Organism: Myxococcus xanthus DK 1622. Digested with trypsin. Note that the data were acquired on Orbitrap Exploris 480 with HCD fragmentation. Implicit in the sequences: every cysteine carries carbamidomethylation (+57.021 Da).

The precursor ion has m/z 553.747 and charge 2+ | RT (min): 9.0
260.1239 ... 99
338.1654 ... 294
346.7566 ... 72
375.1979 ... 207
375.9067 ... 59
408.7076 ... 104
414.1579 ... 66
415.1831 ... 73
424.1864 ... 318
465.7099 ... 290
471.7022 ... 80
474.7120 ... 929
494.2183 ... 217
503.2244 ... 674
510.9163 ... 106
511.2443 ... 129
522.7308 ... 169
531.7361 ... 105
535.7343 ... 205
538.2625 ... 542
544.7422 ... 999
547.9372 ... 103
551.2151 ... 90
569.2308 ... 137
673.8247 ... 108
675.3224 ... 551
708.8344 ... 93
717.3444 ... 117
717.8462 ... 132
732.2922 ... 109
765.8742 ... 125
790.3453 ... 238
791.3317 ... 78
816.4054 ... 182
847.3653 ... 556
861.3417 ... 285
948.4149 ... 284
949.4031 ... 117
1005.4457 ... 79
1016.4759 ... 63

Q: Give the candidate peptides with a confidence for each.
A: TGTGDHYEAR - 99%

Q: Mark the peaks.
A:
precursor-H2O^2 544.7422
y8^2 474.7120
y9^2 503.2244
y7 847.3653
y5 675.3224
y4 538.2625
y7^2 424.1864
y5^2 338.1654
y8-H2O^2 465.7099
b8 861.3417
y8 948.4149
y6 790.3453
y9-H2O^2 494.2183
y3 375.1979
b6 569.2308
b7 732.2922
b3 260.1239
b6-H2O 551.2151
y9 1005.4457
y7-H2O^2 415.1831
b5-H2O 414.1579

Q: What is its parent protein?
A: BolA/YrbA family protein (MXAN_2023, Q1DAS1), residues 26 to 35.

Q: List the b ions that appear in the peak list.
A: b3, b6, b7 and b8.

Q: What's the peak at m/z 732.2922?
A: The peak at m/z 732.2922 is the ion b7, which here means the first 7 residues (TGTGDHY), charge 1+.